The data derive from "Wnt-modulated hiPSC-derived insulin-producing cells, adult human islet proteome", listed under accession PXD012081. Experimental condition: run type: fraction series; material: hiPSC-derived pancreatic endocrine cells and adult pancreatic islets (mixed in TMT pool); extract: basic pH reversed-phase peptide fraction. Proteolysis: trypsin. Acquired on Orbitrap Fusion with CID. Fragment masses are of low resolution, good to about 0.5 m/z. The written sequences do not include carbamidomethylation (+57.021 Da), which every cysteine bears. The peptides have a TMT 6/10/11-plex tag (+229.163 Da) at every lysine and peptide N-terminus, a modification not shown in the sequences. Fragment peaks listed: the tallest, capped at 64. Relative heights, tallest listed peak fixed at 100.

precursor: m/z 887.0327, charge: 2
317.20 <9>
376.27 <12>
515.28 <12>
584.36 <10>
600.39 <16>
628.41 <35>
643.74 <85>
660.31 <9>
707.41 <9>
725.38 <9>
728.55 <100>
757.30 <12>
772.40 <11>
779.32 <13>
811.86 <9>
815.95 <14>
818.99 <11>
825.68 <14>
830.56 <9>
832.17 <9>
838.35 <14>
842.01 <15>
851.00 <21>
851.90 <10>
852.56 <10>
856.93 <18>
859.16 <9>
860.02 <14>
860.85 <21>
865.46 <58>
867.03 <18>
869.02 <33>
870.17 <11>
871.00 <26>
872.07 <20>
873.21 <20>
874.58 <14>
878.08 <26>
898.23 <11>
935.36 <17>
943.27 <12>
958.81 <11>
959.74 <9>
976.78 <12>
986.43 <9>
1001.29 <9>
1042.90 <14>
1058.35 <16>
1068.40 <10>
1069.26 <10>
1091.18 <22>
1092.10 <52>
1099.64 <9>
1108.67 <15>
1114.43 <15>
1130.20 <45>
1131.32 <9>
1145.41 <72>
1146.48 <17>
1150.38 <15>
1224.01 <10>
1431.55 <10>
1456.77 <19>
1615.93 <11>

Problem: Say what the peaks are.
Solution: [(376.27, "y1 +K"), (772.40, "y5"), (935.36, "y6 +Y"), (1145.41, "y8 +PI"), (1456.77, "y11 +PTL"), (728.55, "y11²⁺"), (317.20, "b1 +S"), (515.28, "b3 +PT"), (628.41, "b4 +L"), (725.38, "b5 +P"), (838.35, "b6 +I"), (1001.29, "b7 +Y"), (707.41, "b5-H2O"), (600.39, "a4"), (878.08, "prec-H2O²⁺"), (1146.48, "y8 iso1")]

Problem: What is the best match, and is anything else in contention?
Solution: SPTLPIYEPGLK
Estimated probability: 99%
Next best: n/a

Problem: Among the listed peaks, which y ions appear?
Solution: y1, y5, y6, y8 and y11.

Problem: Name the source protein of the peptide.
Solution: UDP-glucose 6-dehydrogenase (UGDH, O60701), residues 47 to 58.

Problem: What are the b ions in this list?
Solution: b1, b3, b4, b5, b6 and b7.

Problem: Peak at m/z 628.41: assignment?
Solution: Ion b4 is the peak at m/z 628.41: the first 4 residues (SPTL), charge 1+.